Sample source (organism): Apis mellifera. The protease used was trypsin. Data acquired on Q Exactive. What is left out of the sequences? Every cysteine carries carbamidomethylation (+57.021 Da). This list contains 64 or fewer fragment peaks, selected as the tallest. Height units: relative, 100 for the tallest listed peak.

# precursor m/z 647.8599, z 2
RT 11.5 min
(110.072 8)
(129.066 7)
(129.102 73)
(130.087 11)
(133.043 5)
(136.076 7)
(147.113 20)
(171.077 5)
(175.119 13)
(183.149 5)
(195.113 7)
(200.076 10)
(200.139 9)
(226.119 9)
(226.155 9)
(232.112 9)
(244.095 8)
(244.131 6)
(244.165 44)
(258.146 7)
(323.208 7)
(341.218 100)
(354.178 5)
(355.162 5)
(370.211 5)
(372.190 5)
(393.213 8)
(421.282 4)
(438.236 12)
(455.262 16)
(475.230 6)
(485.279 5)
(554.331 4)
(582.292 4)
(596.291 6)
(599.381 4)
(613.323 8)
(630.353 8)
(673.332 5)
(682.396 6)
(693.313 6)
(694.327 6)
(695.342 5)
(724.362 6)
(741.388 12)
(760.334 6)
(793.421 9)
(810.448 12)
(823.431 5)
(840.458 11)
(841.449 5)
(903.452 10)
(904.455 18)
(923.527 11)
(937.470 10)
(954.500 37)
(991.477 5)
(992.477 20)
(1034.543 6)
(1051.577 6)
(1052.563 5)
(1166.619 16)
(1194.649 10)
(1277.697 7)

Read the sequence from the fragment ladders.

Precursor at m/z 647.8599 and 2+, hence neutral mass 1293.705 Da.

The y ions, taken from the C-terminus, build up from water plus a proton (19.018):
y1 147.113: +128.095 = K
y2 244.165: +97.052 = P
y3 341.218: +97.053 = P
y4 455.262: +114.044 = N
y5 554.331: +99.069 = V
y6 682.396: +128.065 = Q
y7 810.448: +128.052 = Q
y8 923.527: +113.079 = L/I
y10 1166.619: +243.092 = a gap that fits D + Q, or E + N, or G + W (order open)
Last y ion to whole peptide (MH+): 128.09 = K

With a proton (1.007) as the starting point, the b ladder from the N-terminus reads:
b2 244.131: +243.124 = a gap that fits D + K, or R + S (order open)
b3 372.190: +128.059 = Q
b5 613.323: +241.133 = a gap that fits L/I + Q (order open)
b6 741.388: +128.065 = Q
b7 840.458: +99.070 = V
b8 954.500: +114.042 = N
Going from the last b ion to the whole peptide (MH+ minus water): 322.20 = a gap, not read here

Joining the ladders at b 244.131 and y 1166.619: 115.03 = D

The peptide KDQLQQVNPPK is the match, with a theoretical mass of 1293.704 Da. The masses do not tell L from I, so that choice is not read from the ladders.

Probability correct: 0.99
Fragment assignments: 129.102 y1-H2O; 130.087 y1-NH3; 147.113 y1; 195.113 internal PP; 226.119 b2-H2O; 226.155 y2-H2O; 244.095 internal DQ; 244.131 b2; 244.165 y2; 323.208 y3-H2O; 341.218 y3; 354.178 b3-H2O; 355.162 b3-NH3; 370.211 internal QLQ; 372.190 b3; 438.236 y4-NH3; 455.262 y4; 554.331 y5; 613.323 b5; 682.396 y6; 724.362 b6-NH3; 741.388 b6; 793.421 y7-NH3; 810.448 y7; 823.431 b7-NH3; 840.458 b7; 923.527 y8; 937.470 b8-NH3; 954.500 b8; 1166.619 y10